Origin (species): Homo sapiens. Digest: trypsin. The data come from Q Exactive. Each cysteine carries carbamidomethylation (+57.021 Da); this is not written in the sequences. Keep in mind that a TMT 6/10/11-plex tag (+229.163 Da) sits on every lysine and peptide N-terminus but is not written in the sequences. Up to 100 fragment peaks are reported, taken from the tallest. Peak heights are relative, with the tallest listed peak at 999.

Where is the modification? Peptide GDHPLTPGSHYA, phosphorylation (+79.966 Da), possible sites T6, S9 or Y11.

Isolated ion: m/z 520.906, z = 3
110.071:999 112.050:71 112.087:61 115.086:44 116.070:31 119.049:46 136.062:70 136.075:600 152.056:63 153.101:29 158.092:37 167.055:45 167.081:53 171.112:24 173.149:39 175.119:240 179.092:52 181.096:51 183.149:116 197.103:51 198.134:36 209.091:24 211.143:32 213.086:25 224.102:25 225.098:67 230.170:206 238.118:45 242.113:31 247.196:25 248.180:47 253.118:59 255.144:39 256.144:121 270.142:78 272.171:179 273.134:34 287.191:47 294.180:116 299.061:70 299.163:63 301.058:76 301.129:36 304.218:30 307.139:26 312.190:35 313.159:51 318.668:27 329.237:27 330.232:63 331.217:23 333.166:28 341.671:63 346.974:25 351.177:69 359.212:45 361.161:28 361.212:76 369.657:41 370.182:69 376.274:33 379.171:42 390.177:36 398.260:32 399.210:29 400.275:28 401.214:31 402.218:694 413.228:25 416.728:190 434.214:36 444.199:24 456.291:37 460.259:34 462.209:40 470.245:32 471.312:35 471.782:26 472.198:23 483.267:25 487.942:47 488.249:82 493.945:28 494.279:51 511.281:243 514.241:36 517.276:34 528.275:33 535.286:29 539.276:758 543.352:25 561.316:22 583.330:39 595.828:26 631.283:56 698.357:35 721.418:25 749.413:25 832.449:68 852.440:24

The ions b(7)++ at 514.241 and y(6) at 631.283 fit T6 and not S9. T6 accounts for y(2) at 253.118, b(7)++ at 514.241 and y(6) at 631.283, which Y11 cannot do. The site is T6: GDHPLT(ph)PGSHYA.

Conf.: secure, 99%
Annotated peaks: 110.071 (imm(H)), 136.075 (imm(Y)), 183.149 (PL-CO internal), 197.103 (SH-CO internal), 211.143 (PL internal), 224.102 (PGS-H2O internal), 225.098 (SH internal), 230.170 (cleaved tag), 242.113 (PGS internal), 253.118 (y(2)), 270.142 (b(3)++), 273.134 (HY-CO internal), 287.191 (b(1)), 301.129 (HY internal), 307.139 (y(6)-H2O++), 318.668 (b(4)++), 379.171 (PGSH internal), 390.177 (y(3)), 402.218 (b(2)), 416.728 (b(6)-H3PO4++), 488.249 (p-H3PO4+++), 511.281 (a(3)), 514.241 (b(7)++), 539.276 (b(3)), 631.283 (y(6)), 721.418 (a(5)), 749.413 (b(5)), 832.449 (b(6)-H3PO4)